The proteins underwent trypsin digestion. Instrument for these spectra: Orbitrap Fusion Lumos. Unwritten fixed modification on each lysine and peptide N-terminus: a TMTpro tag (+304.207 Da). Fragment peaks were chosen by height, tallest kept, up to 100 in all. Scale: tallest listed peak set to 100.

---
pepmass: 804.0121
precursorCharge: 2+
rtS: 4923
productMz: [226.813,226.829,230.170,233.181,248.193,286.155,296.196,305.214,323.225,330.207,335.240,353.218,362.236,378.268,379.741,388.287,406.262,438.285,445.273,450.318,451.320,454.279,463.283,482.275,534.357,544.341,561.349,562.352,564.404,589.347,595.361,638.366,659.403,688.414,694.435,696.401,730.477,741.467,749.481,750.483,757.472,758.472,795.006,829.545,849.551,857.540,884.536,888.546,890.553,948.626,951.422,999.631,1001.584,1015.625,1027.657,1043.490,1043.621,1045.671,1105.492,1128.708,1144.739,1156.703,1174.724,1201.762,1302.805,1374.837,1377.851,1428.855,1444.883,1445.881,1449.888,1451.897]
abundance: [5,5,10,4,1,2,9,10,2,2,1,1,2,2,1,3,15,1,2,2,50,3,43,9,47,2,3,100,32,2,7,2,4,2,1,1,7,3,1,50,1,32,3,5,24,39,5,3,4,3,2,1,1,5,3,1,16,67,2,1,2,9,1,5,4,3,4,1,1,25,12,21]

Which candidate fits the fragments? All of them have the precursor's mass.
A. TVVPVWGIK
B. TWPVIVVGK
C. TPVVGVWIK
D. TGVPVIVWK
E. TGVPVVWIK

E; TGVPVVWIK. b and y ions matched in the spectrum: 6 for A, 4 for B, 10 for C, 12 for D and 16 for E.

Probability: 0.99
Ions assigned: 286.155 [int. VW] | 296.196 [int. VPV] | 305.214 [whole tag] | 353.218 [int. GVPV] | 378.268 [a1+] | 406.262 [b1+] | 445.273 [b2-H2O+] | 451.320 [y1+] | 463.283 [b2+] | 482.275 [int. PVVW] | 534.357 [a3+] | 544.341 [b3-H2O+] | 562.352 [b3+] | 564.404 [y2+] | 595.361 [int. PVVWI] | 659.403 [b4+] | 730.477 [a5+] | 750.483 [y3+] | 758.472 [b5+] | 795.006 [precursor-H2O++] | 829.545 [a6+] | 849.551 [y4+] | 857.540 [b6+] | 948.626 [y5+] | 1015.625 [a7+] | 1043.621 [b7+] | 1045.671 [y6+] | 1128.708 [a8+] | 1144.739 [y7+] | 1156.703 [b8+] | 1201.762 [y8+]